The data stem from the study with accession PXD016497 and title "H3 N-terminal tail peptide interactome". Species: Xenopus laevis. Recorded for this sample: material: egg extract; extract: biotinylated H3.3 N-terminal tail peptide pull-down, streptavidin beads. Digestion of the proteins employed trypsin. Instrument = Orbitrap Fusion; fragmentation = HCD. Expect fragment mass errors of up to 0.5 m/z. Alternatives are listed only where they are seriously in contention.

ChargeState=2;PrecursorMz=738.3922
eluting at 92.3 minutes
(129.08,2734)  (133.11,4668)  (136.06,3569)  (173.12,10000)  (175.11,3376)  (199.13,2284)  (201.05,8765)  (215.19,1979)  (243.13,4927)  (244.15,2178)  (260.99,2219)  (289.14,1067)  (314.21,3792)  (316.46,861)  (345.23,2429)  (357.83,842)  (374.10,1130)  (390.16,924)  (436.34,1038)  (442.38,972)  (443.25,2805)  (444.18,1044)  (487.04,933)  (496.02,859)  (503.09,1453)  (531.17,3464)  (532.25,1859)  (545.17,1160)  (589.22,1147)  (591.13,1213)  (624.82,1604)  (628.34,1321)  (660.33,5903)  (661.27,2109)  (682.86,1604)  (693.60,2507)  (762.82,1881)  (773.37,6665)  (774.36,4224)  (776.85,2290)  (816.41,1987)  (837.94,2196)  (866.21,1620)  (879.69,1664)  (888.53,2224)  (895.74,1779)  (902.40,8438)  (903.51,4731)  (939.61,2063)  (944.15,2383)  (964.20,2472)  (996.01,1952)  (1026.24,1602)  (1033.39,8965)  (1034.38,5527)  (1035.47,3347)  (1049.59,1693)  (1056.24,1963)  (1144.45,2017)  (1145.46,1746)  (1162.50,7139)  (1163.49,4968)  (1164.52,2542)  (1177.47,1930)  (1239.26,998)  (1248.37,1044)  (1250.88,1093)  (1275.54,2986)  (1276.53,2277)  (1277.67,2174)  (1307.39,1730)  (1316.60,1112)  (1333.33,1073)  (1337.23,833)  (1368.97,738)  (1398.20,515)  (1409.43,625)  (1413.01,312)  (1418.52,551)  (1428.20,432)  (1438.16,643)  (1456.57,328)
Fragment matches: 173.12 a2; 1033.39 y9; 201.05 b2; 902.40 y8; 1162.50 y10; 773.37 y7; 660.33 y6; 1034.38 y9 iso1; 1163.49 y10 iso1; 903.51 y8 iso1; 774.36 y7 iso1; 314.21 b3; 531.17 y5; 175.11 y1; 1275.54 y11; 443.25 b4; 345.23 y3; 1276.53 y11 iso1; 661.27 y6 iso1; 1144.45 y10-H2O; 816.41 b7; 1145.46 y10-H2O iso1
Candidate peptides:
- SLLEMELESVGIR: 99%
Mods: none | Calculated monoisotopic mass: 1474.7701 Da | Backbone bonds with an ion: 9 of 12 | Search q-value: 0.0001 | Protein's organism: Xenopus laevis | Precursor neutral mass: 1474.770 Da | Stretches of unproven order: S1-L2, S9-V10, G11-I12